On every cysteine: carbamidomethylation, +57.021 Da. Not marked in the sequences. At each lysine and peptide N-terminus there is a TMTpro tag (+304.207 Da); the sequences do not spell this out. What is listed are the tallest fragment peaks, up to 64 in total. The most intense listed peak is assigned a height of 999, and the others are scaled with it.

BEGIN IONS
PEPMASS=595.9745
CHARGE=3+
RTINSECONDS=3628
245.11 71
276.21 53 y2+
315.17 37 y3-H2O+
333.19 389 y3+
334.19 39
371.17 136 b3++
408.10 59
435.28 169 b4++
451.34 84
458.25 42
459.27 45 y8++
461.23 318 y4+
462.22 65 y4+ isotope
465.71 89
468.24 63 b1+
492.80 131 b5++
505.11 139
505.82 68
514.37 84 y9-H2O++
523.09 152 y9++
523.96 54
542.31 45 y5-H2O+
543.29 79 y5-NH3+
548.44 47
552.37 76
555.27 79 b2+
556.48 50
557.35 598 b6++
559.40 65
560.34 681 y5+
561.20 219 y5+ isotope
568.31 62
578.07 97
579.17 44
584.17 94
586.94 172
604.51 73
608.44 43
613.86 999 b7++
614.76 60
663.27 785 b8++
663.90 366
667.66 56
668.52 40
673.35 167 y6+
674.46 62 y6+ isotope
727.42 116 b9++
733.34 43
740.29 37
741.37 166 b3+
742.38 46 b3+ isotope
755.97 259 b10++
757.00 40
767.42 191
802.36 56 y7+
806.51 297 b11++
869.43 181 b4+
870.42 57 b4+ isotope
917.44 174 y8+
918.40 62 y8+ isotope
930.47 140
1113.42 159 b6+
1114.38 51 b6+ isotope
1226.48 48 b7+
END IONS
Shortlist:
1. YSWQDEIVQGTR (prob. 99%)
Chemical formula: C73[13C]7H121N19[15N]2O25
Calculated mass: 1784.9018 Da
Share of listed intensity explained: 74%
Bonds covered: 11 of 11
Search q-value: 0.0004
Taxon: Homo sapiens
Precursor neutral mass: 1784.902 Da
Residues the ladder does not order: none

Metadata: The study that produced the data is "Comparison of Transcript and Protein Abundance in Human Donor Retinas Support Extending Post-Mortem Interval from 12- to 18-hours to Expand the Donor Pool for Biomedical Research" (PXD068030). In terms of species, the sample is from Homo sapiens. Digestion enzyme: trypsin. The spectra come from Orbitrap Eclipse, and fragmentation was by CID. Expect fragment mass errors of up to 0.5 m/z.